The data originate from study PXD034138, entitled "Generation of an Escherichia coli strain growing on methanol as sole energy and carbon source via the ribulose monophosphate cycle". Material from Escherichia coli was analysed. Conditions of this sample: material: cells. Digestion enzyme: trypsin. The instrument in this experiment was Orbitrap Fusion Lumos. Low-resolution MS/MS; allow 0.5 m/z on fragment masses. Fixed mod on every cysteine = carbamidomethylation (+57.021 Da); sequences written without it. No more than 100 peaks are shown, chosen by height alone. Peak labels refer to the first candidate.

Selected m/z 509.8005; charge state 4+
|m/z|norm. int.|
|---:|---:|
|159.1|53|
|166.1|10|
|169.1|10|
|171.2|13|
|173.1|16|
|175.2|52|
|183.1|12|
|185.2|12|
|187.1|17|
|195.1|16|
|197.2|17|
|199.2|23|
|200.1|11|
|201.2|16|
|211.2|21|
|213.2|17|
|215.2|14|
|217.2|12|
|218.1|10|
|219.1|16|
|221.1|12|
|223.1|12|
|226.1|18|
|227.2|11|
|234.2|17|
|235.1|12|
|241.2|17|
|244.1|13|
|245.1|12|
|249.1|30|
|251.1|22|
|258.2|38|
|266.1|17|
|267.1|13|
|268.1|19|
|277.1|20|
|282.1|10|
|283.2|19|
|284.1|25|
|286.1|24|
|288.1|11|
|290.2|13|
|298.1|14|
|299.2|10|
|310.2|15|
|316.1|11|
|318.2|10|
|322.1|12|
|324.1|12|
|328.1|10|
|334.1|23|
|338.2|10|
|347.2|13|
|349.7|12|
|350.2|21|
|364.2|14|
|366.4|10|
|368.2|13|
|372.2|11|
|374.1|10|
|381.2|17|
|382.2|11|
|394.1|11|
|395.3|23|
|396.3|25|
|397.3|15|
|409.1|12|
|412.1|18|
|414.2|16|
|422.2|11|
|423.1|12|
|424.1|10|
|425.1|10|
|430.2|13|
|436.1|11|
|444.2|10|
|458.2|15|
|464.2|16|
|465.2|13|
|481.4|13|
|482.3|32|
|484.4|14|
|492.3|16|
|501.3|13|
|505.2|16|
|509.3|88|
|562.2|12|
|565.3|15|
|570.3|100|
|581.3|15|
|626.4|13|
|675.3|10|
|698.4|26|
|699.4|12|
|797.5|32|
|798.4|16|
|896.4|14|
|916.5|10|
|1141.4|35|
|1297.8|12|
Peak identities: y1 (175.2), y5 (570.3), y6 (698.4), y7 (797.5), b3 (364.2), b4 (492.3), a2 (199.2), y8 or y15-18^2+ (896.4), Imm-W (159.1), y6 M+1 (699.4), y7 M+1 (798.4)
Candidate: LLHKDTVFWVVKPQIGR, probability 0.99
Elemental formula: C97H154N26O22; Calculated monoisotopic mass: 2035.1731 Da; Bonds covered: 6 of 16; From protein: Intermembrane transport protein PqiB (pqiB, P43671); Position in protein: 97-113; Organism: Escherichia coli; Precursor neutral mass: 2035.173 Da; Stretches of unproven order: L1-H3, D5-V10, P13-G16